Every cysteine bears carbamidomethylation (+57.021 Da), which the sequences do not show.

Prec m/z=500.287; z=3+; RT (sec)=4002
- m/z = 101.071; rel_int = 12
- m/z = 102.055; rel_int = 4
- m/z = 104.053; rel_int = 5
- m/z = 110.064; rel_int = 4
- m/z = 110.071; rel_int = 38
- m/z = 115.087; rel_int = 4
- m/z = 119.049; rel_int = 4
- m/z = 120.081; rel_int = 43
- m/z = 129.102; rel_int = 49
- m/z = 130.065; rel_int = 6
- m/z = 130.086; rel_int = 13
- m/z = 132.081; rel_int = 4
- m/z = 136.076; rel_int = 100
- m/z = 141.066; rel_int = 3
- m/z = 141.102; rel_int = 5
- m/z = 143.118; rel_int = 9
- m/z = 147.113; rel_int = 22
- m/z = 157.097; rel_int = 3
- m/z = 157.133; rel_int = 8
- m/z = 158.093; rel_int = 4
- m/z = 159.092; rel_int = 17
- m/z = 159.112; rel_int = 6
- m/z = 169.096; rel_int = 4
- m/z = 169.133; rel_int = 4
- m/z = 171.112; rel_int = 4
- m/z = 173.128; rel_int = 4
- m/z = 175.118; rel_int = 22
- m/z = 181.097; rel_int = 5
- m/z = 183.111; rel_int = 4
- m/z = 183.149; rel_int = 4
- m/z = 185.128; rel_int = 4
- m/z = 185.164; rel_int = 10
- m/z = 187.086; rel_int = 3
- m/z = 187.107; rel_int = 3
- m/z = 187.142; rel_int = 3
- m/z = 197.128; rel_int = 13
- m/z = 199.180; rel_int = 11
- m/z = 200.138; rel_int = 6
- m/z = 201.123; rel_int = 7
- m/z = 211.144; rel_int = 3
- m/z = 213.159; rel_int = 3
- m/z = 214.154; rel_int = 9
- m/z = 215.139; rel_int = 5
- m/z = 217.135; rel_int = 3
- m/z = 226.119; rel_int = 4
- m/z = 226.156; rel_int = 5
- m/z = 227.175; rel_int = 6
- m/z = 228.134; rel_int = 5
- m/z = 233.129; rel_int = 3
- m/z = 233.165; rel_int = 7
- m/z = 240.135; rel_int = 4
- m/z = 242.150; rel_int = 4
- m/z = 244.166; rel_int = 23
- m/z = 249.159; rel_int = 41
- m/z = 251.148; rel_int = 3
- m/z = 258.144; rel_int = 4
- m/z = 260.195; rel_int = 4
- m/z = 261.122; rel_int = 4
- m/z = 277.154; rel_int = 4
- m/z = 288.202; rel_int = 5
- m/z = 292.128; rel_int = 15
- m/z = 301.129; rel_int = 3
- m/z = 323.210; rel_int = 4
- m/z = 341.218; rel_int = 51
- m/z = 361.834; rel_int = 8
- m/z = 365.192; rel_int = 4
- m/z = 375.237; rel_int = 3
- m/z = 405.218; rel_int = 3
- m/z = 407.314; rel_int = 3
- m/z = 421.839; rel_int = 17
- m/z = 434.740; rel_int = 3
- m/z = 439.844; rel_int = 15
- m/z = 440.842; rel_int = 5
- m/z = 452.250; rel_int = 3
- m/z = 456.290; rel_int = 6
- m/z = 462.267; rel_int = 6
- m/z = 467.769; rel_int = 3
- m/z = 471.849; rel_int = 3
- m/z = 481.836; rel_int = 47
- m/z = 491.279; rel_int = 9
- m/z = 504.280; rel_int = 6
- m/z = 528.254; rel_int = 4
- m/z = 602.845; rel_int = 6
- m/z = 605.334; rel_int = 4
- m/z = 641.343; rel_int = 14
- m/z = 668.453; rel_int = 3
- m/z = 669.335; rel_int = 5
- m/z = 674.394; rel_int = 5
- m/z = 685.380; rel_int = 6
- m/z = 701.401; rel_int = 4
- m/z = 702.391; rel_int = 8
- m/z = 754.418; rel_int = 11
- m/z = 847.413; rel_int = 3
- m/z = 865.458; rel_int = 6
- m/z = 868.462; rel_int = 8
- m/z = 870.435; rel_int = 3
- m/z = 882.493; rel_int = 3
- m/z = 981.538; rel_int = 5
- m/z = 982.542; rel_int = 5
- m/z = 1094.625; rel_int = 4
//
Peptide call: LYQLLNLHYPPK
ID confidence: 99%
Modifications: none | Chemical formula: C73H111N17O17 | Share of listed intensity explained: 46% | Backbone bonds with an ion: 10 of 11 | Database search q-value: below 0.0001 | From protein: Pescadillo homolog (PES1, O00541) | Observed mass: 1497.839 Da | Residues the ladder does not order: L1-Y2
Peak annotations:
mz,ion
147.113,y1
244.166,y2
341.218,y3
171.112,y3^2
504.280,y4
641.343,y5
754.418,y6
868.462,y7
434.740,y7^2
981.538,y8
491.279,y8^2
1094.625,y9
277.154,b2
405.218,b3
129.102,y1-18
130.086,y1-17
226.156,y2-18
323.210,y3-18
249.159,a2
365.192,int(NLH)
528.254,int(NLHY)
101.071,Q immonium
110.071,H immonium
136.076,Y immonium
982.542,y8 isotope

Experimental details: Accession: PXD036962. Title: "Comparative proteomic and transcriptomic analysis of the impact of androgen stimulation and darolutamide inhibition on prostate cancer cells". Taxonomy: Homo sapiens. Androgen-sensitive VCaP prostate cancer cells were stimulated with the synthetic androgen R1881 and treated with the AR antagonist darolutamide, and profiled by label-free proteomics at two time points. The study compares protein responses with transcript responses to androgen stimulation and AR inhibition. Sample details: strain: VCaP; material: prostate cancer cell line. The proteins underwent trypsin digestion. Spectra were acquired by HCD fragmentation; the instrument was Q Exactive Plus.